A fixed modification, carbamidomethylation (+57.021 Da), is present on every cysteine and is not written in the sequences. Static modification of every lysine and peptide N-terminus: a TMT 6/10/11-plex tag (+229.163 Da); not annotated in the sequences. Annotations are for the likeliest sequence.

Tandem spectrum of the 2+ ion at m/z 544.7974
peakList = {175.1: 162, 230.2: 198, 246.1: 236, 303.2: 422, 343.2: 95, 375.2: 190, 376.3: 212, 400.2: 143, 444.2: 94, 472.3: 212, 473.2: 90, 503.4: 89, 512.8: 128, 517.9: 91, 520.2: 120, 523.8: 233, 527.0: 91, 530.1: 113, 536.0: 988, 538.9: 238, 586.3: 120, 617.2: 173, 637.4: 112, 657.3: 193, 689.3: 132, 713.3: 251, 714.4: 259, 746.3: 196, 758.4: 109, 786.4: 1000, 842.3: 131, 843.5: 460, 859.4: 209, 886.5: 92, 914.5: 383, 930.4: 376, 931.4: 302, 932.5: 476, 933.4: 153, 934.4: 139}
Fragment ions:
  175.1 y_1
  246.1 y_2
  303.2 y_3
  343.2 b_1
  444.2 a_2
  472.3 b_2
  473.2 b_2 isotope
  503.4 y_5
  536.0 precursor-H2O^2
  586.3 b_3
  617.2 y_6
  657.3 b_4
  746.3 y_7
  758.4 a_5
  786.4 b_5
  843.5 b_6
  886.5 a_7
  914.5 b_7
Proposed sequence: LENAEGAR [very high]
Mods: only the fixed ones
Molecular formula: C42[13C]4H78N13[15N]O16
Precursor mass error: -2.0 ppm
Bonds covered: 7 of 7
Protein match: Stress-70 protein, mitochondrial (Hspa9, P48721)
Taxon: Rattus norvegicus
Termini: one end was not made by the enzyme

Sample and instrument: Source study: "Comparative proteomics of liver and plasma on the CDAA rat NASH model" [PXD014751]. Organism: Rattus norvegicus. The sample: strain: Han Wistar (RjHan:WI); time: 12 weeks on diet; diet: CDAA and CSAA animals mixed in one TMT plex. Proteolytic enzyme: trypsin. Tandem mass spectra were obtained on Orbitrap Fusion Lumos by means of CID fragmentation. MS2 resolution: low (0.5 m/z tolerance).